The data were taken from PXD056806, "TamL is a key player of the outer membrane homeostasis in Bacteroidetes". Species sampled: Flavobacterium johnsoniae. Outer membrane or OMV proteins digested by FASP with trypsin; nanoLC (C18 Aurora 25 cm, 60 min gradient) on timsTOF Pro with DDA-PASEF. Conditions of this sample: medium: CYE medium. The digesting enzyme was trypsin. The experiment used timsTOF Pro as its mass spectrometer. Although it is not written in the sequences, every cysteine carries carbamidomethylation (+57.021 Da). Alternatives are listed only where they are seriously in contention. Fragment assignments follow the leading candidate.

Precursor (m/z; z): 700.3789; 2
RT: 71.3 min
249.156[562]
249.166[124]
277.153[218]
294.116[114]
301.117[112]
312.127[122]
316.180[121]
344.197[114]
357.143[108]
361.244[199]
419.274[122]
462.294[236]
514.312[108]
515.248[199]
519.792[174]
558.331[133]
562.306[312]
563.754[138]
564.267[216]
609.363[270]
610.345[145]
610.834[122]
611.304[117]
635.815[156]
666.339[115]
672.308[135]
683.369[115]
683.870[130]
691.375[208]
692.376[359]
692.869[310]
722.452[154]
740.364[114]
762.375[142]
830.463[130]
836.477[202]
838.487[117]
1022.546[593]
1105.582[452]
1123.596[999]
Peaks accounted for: a2 at 249.156, b2 at 277.153, int GEN at 301.117, y3 at 361.244, y4 at 462.294, y10(2+) at 562.306, b5 at 564.267, y5 at 609.363, precursor-H2O(2+) at 691.375, y6 at 722.452, y7 at 836.477, y9 at 1022.546, y10-H2O at 1105.582, y10 at 1123.596
Proposed sequence: YLTGENLFTITK
Match probability: 99%
Alternative assignments: none in contention
Molecular formula: C65H102N14O20
Matched intensity: 56%
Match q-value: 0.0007
From protein: TonB-linked outer membrane protein, SusC/RagA family (SAMN05444388_101374, A0A1M5GE35)
Location: 997-1008
Organism: Flavobacterium johnsoniae
Measured neutral mass: 1398.743 Da